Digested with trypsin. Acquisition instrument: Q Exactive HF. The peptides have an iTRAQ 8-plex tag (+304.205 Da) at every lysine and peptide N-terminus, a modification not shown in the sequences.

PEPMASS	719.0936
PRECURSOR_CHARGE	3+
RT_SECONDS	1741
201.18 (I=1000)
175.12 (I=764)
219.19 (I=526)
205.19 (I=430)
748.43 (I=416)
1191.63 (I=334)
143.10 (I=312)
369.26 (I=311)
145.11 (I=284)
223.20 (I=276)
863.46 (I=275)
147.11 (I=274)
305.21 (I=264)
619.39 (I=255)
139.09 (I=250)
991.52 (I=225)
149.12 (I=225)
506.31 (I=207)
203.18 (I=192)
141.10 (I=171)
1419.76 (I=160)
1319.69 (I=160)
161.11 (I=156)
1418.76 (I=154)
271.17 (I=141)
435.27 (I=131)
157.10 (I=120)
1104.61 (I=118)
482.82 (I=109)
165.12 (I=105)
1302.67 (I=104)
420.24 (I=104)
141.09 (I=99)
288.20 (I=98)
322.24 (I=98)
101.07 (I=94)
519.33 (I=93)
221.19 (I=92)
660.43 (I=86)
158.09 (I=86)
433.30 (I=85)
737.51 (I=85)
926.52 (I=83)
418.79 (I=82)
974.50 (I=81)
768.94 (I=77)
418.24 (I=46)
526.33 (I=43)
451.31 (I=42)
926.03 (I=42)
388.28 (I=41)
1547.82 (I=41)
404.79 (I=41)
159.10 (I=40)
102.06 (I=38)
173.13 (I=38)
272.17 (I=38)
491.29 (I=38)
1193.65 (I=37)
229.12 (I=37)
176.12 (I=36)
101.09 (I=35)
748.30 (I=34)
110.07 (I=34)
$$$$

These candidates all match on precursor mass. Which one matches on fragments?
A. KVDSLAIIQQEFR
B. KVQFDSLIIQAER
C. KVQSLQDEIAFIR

Choose C, KVQSLQDEIAFIR. Matched fragment ions of the b and y series: 6 for A, 8 for B and 18 for C.

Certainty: near certain, 99%
Fragment annotation: 175.12 is y1, 748.43 is y6, 1191.63 is y10, 369.26 is b1++, 863.46 is y7, 305.21 is whole tag, 619.39 is y5, 991.52 is y8, 506.31 is y4, 1419.76 is y12 M+1, 1319.69 is y11, 1418.76 is y12, 271.17 is y2-NH3, 435.27 is y3, 1104.61 is y9, 482.82 is b3++, 1302.67 is y11-NH3, 288.20 is y2, 101.07 is Imm-Q, 158.09 is y1-NH3, 737.51 is b1, 418.79 is b2++, 974.50 is y8-NH3, 768.94 is b8++, 418.24 is y3-NH3, 526.33 is b4++, 926.03 is b11-NH3++, 102.06 is Imm-E